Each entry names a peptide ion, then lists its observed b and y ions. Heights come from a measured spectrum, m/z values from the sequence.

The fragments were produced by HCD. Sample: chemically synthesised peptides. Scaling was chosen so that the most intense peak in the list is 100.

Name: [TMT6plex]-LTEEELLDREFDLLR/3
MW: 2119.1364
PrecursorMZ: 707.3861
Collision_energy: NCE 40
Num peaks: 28
175.119 100 y1
288.203 8 y2
343.254 22 b1
401.287 80 y3
444.302 11 b2
474.767 30 y7(2+)
516.314 6 y4
573.345 22 b3
588.822 2 y9(2+)
645.364 9 y10(2+)
663.382 11 y5
664.867 4 b9(2+)
702.387 27 b4
709.886 4 y11(2+)
729.388 3 b10(2+)
774.407 8 y12(2+)
792.425 11 y6
802.922 3 b11(2+)
831.430 36 b5
838.928 2 y13(2+)
860.436 49 b12(2+)
889.452 10 y14(2+)
916.978 4 b13(2+)
944.514 10 b6
948.526 2 y7
973.520 3 b14(2+)
1057.598 2 b7
1172.625 5 b8

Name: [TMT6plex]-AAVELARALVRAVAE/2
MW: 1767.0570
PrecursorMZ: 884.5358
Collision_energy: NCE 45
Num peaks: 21
148.060 13 y1
219.098 17 y2
301.207 100 b1
372.244 99 b2
470.793 11 b7(2+)
471.313 56 b3
545.304 8 y5
562.853 4 b9(2+)
584.862 6 y11(2+)
600.355 93 b4
612.387 7 b10(2+)
644.373 8 y6
649.383 3 y12(2+)
690.438 23 b11(2+)
713.440 39 b5
757.457 8 y7
775.491 6 b13(2+)
784.477 33 b6
828.494 19 y8
940.578 7 b7
1055.632 3 y10

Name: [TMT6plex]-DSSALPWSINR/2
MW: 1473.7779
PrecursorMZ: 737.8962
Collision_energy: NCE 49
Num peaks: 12
175.119 52 y1
289.162 11 y2
345.197 51 b1
402.246 5 y3
432.229 24 b2
489.278 7 y4
519.261 68 b3
590.298 100 b4
703.382 40 b5
772.410 7 y6
800.435 1 b6
1130.595 3 y10

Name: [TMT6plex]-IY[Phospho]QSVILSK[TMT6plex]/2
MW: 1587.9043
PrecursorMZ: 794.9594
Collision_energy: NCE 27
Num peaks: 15
343.254 58 b1
376.276 64 y1
463.308 95 y2
576.392 100 y3
586.284 13 b2
689.476 65 y4
714.343 29 b3
788.544 28 y5
801.375 28 b4
875.576 32 y6
900.443 42 b5
1003.635 20 y7
1013.527 59 b6
1126.611 48 b7
1246.665 30 y8

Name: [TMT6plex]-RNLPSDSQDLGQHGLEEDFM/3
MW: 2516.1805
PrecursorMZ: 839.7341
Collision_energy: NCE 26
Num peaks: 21
150.058 23 y1
297.127 26 y2
307.203 6 b3(2+)
456.759 100 b6(2+)
541.196 3 y4
564.304 13 b8(2+)
621.817 87 b9(2+)
670.239 3 y5
678.359 26 b10(2+)
706.870 13 b11(2+)
770.899 58 b12(2+)
867.940 23 b14(2+)
912.510 6 b6
924.482 19 b15(2+)
977.403 13 y8
989.003 19 b16(2+)
1053.524 10 b17(2+)
1111.038 42 b18(2+)
1162.483 6 y10
1184.572 13 b19(2+)
1275.567 10 y11

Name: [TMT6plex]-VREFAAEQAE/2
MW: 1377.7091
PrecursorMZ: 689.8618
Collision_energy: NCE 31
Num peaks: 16
148.060 13 y1
219.098 15 y2
329.239 2 b1
347.156 5 y3
416.748 4 b5(2+)
452.266 9 b6(2+)
485.340 2 b2
516.787 43 b7(2+)
580.817 100 b8(2+)
616.335 58 b9(2+)
761.451 3 b4
832.488 3 b5
903.525 5 b6
1032.568 14 b7
1160.626 7 b8
1231.663 3 b9

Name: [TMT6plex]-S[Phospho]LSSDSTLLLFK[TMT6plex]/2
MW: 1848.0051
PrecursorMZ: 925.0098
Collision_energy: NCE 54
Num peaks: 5
376.276 100 y1
397.169 42 b1
523.344 51 y2
636.428 19 y3
799.344 6 b5

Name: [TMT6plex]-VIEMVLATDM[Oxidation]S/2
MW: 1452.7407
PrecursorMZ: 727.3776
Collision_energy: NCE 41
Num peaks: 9
253.085 10 y2
329.239 22 b1
368.112 2 y3
442.323 14 b2
571.365 69 b3
702.406 100 b4
801.474 70 b5
914.558 17 b6
985.595 3 b7